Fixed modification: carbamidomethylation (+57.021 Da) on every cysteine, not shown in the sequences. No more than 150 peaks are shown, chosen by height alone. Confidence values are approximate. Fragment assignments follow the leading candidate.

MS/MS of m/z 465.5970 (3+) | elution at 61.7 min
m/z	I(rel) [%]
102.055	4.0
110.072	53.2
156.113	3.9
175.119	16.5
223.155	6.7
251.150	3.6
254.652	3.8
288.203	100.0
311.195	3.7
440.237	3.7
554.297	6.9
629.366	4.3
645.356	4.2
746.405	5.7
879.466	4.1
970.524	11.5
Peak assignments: 102.06 is Imm-E, 110.07 is Imm-H, 175.12 is y1, 223.16 is a2, 251.15 is b2, 288.20 is y2, 440.24 is b7(2+), 554.30 is b9(2+), 629.37 is y10(2+), 645.36 is y5, 746.41 is y6, 879.47 is b7, 970.52 is y8-18
Likeliest peptide: HLREITELDLR (99%)
Calculated monoisotopic mass: 1393.7678 Da; Precursor error: +1.0 ppm; Share of listed intensity explained: 95%; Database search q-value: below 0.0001; Precursor neutral mass: 1393.769 Da

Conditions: This one is from Microbacterium sp. Conditions of this sample: strain: Viu2A. Digestion: trypsin. Instrument for these spectra: Q Exactive HF.